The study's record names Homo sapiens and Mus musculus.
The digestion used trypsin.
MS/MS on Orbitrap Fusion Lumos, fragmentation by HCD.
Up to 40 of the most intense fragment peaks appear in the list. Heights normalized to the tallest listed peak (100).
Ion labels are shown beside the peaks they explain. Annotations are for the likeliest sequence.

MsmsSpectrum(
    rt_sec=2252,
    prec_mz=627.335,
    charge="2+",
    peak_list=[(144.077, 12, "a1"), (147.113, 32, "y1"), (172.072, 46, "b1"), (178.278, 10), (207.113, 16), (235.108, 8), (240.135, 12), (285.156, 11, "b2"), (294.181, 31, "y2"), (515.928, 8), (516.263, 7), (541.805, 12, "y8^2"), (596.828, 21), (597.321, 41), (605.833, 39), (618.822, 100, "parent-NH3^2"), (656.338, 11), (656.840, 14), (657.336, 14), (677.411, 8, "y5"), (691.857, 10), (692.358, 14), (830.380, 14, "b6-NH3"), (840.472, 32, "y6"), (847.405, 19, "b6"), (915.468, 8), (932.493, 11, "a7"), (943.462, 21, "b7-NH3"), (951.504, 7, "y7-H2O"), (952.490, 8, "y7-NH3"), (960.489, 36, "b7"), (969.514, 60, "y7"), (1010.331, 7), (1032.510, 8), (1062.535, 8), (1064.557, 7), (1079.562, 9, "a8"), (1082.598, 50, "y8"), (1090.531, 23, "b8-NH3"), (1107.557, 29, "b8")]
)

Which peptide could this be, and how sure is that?
(carb)-QIEYRNLFK
How sure: 85%
Other possibilities: nothing close

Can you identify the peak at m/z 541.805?
You are looking at y8^2 at m/z 541.805, which corresponds to the last 8 residues (IEYRNLFK), charge 2+.

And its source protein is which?
Deoxynucleoside triphosphate triphosphohydrolase SAMHD1 (SAMHD1, Q9Y3Z3, Homo sapiens), residues 447 to 455.